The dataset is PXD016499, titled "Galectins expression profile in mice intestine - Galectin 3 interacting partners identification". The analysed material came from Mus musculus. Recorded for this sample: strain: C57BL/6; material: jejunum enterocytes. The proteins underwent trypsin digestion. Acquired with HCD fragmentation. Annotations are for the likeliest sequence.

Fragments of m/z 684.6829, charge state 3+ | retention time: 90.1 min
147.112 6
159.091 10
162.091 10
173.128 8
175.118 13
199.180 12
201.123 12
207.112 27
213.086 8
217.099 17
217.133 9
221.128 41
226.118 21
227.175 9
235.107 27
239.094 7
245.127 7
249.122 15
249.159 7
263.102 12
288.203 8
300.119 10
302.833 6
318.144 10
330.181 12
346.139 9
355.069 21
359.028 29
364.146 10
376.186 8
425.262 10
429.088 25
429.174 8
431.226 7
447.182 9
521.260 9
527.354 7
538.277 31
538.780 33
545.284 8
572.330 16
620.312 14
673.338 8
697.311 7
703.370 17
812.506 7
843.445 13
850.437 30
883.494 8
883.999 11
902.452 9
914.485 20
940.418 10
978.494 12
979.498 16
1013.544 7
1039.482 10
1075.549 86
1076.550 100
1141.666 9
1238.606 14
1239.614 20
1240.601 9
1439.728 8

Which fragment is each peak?
- 147.112: y1
- 545.284: y4
- 673.338: y5
- 843.445: y7
- 914.485: y8
- 1013.544: y9
- 902.452: y15++
- 249.122: b2
- 364.146: b3
- 697.311: b5
- 940.418: b7
- 1039.482: b8
- 346.139: b3-H2O
- 221.128: a2
- 159.091: imm W

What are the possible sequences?
TFDFWKDVVAGIQHNFK
Chance of being right: 99%
Looks chimeric with: FSETFSLYPQFMFHLR (3+), giving y1 175.118, b2 235.107, y2 288.203, y3 425.262, y4 572.330, y5 703.370, y6 850.437, y7 978.494, y8 1075.549, y9 1238.606